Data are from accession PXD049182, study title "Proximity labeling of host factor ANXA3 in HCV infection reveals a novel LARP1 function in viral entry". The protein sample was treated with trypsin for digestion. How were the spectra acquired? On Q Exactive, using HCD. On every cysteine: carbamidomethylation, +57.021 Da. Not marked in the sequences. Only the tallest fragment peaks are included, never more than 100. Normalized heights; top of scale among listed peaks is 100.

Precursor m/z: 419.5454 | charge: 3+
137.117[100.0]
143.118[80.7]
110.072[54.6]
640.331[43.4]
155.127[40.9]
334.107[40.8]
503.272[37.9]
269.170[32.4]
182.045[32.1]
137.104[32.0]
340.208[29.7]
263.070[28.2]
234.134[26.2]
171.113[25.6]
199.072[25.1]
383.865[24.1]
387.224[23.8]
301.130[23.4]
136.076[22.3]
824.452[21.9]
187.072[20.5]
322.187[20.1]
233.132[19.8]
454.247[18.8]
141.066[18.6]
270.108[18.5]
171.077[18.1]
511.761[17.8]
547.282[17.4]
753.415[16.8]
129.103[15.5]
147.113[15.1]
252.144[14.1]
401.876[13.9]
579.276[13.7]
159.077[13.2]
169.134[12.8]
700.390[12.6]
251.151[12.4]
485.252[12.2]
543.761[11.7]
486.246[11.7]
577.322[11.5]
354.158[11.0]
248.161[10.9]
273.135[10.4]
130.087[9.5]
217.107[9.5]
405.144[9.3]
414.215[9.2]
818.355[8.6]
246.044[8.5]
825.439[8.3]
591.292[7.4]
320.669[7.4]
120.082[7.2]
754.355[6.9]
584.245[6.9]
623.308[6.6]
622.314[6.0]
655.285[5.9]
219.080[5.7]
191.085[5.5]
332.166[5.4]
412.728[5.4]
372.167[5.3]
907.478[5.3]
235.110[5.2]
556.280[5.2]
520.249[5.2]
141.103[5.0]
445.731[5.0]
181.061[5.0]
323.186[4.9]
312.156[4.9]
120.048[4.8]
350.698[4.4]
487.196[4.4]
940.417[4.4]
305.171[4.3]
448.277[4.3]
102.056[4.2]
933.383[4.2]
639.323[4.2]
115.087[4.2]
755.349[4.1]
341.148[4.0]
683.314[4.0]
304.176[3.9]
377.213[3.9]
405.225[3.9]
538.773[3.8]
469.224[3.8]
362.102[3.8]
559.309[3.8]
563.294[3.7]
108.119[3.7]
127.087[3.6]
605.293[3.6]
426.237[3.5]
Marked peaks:
* 155.127 = y1 +K[Label:13C(6)15N(2)]
* 269.170 = y2 +N
* 340.208 = y3 +A
* 503.272 = y4 +Y
* 640.331 = y5 +H
* 320.669 = y5(2+)
* 753.415 = y6 +L
* 377.213 = y6(2+)
* 824.452 = y7 +A
* 412.728 = y7(2+)
* 486.246 = y8(2+) +M[Oxidation]
* 543.761 = y9(2+) +D
* 579.276 = y10(2+) +A
* 171.113 = b2 +VA
* 754.355 = b7
* 137.117 = y1-H2O
* 252.144 = y2-NH3
* 623.308 = y5-NH3
* 312.156 = y5-NH3(2+)
* 454.247 = y8-CH4SO(2+)
* 511.761 = y9-CH4SO(2+)
* 547.282 = y10-CH4SO(2+)
* 143.118 = a2
* 322.187 = int(ALH)
* 332.166 = int(M[Oxidation]AL)
* 334.107 = int(ADM[Oxidation])
* 372.167 = int(HYA)
* 405.144 = int(ADM[Oxidation]A)
* 414.215 = int(LHY)
* 469.224 = int(M[Oxidation]ALH)
* 485.252 = int(ALHY)
* 110.072 = imm H
* 136.076 = imm Y
Candidate sequences: {"VADM[Oxidation]ALHYANK[Label:13C(6)15N(2)]": 0.99}
Modifications: oxidation on M4 and a heavy SILAC label on K11
Molecular formula: C48[13C]6H85N13[15N]2O17S
Calculated mass: 1255.6111 Da
Precursor mass error: +2.6 ppm
Cleavages seen: 10 of 10
Precursor neutral mass: 1255.614 Da
Residues whose order the peaks leave open: none